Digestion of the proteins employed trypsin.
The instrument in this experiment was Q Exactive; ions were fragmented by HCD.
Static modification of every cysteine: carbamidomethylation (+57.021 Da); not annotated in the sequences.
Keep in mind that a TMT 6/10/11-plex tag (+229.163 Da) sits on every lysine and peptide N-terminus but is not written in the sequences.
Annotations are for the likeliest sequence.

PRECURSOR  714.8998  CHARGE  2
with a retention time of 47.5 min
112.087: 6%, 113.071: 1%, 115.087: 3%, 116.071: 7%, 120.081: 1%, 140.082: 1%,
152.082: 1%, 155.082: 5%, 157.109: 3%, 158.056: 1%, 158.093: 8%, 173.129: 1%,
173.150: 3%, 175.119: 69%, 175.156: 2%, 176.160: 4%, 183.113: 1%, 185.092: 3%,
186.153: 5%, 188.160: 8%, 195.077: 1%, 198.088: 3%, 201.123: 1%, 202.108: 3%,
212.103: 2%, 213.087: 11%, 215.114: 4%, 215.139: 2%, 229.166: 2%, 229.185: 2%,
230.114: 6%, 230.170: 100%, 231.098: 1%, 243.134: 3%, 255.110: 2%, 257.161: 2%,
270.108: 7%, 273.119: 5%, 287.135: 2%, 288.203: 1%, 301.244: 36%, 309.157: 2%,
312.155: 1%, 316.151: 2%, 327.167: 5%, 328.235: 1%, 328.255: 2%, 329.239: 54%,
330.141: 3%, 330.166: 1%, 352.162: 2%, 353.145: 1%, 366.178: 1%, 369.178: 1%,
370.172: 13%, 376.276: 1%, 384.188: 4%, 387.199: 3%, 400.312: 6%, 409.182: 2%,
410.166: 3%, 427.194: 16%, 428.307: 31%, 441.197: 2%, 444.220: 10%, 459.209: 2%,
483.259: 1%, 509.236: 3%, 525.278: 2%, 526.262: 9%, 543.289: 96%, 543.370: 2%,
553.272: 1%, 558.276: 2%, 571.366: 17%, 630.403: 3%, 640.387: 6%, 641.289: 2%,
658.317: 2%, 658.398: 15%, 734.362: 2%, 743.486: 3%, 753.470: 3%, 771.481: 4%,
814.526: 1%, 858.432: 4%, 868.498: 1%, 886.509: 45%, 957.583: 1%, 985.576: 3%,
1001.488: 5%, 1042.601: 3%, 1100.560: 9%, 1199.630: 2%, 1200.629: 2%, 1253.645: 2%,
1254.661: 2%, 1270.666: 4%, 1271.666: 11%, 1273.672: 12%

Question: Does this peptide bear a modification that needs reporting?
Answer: Yes, it is modified: methylation on E3.

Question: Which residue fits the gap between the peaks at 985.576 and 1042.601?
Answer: With a residue mass of 57.021, glycine (G) matches the gap of 57.025.

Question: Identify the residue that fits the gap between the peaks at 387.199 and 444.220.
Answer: Observed 57.021, residue mass 57.021, matched to glycine (G).

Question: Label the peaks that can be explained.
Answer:
175.12: y1 +R
387.20: y3 +PD
444.22: y4 +G
543.29: y5 +V
658.32: y6 +D
858.43: y8 +SL
1001.49: y9 +E(+14.02)
1100.56: y10 +V
329.24: b1 +V
428.31: b2 +V
571.37: b3 +E(+14.02)
658.40: b4 +S
771.48: b5 +L
886.51: b6 +D
985.58: b7 +V
1042.60: b8 +G
157.11: y1-H2O
158.09: y1-NH3
273.12: y2-NH3
370.17: y3-NH3
427.19: y4-NH3
525.28: y5-H2O
526.26: y5-NH3
641.29: y6-NH3
640.39: b4-H2O
753.47: b5-H2O
868.50: b6-H2O
301.24: a1
400.31: a2
543.37: a3
630.40: a4
743.49: a5
957.58: a7
155.08: internal GP
173.13: internal SL-CO
183.11: internal SL-H2O
185.09: internal PD-CO
201.12: internal SL
213.09: internal PD
215.14: internal VE(+14.02)-CO
231.10: internal E(+14.02)S
243.13: internal VE(+14.02)
270.11: internal GPD
312.16: internal VE(+14.02)S-H2O
316.15: internal SLD
330.17: internal VE(+14.02)S
369.18: internal DVGP
459.21: internal E(+14.02)SLD
112.09: immonium R-NH3
230.17: tag ion

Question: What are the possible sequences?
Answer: VVE(+14.02)SLDVGPDR
Probability: 0.90

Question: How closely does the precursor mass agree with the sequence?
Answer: Theory gives m/z 714.8984; the error is then +1.9 ppm.

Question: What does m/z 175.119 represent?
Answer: Peak at m/z 175.119, assigned y1: the last residue (R), charge 1+.